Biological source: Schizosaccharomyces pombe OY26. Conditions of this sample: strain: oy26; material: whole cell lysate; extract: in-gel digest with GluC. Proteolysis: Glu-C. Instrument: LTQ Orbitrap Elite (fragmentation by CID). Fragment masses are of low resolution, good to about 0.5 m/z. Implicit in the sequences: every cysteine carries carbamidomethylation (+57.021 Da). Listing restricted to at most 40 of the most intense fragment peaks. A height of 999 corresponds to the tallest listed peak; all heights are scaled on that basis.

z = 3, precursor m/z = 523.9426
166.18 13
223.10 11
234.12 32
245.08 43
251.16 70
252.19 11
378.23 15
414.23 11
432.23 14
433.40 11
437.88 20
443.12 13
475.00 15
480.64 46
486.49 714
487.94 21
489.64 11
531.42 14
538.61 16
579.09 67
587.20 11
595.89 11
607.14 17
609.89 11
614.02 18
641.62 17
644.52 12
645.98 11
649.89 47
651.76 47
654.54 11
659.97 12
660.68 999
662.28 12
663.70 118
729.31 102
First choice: IHYDRIGNRTVPE, 0.99
Monoisotopic mass: 1568.8059 Da
Cleavages seen: 4 of 12
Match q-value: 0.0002
Stretches of unproven order: D4-V11, P12-E13
Fragment ions: 660.68 -> y11²⁺; 486.49 -> y12³⁺; 663.70 -> b11²⁺; 729.31 -> y12²⁺; 251.16 -> b2; 579.09 -> y10²⁺; 245.08 -> y2; 234.12 -> b2-NH3